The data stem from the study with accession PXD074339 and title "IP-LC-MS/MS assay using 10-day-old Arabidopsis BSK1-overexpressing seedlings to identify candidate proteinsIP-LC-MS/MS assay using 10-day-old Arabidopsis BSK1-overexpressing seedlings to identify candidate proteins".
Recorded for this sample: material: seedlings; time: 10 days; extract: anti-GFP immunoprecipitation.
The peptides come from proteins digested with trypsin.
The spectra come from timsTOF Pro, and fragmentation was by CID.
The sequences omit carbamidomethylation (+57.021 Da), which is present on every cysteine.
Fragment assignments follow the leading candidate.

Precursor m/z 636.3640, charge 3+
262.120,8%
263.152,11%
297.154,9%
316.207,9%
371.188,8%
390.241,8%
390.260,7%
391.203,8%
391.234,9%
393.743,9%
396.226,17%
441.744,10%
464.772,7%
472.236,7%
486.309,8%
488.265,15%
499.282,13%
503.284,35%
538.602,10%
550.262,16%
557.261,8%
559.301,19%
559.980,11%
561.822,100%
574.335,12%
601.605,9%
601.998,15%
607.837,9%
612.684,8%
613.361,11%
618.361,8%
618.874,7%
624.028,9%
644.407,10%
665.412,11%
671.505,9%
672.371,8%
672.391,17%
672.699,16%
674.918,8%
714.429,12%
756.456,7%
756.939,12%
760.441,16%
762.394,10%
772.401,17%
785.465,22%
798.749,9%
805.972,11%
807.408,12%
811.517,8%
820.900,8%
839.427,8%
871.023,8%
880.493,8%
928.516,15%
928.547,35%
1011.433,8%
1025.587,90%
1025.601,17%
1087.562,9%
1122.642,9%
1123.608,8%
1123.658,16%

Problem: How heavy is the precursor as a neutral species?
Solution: (m/z − 1.00728) × 3 = 1906.070 Da.

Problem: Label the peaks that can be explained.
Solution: 390.24: y3 | 760.44: y6 | 928.52: y8 | 464.77: y8++ | 1025.59: y9 | 1122.64: y10 | 561.82: y10++ | 618.36: y11++ | 674.92: y12++ | 805.97: y14++ | 612.68: y16+++ | 297.15: b3 | 396.23: b4 | 559.30: b5 | 672.37: b6 | 785.47: b7 | 486.31: y4-NH3 | 391.20: int QVY

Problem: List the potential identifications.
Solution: APQVYILPPPAEQLSRK
Match confidence: 99%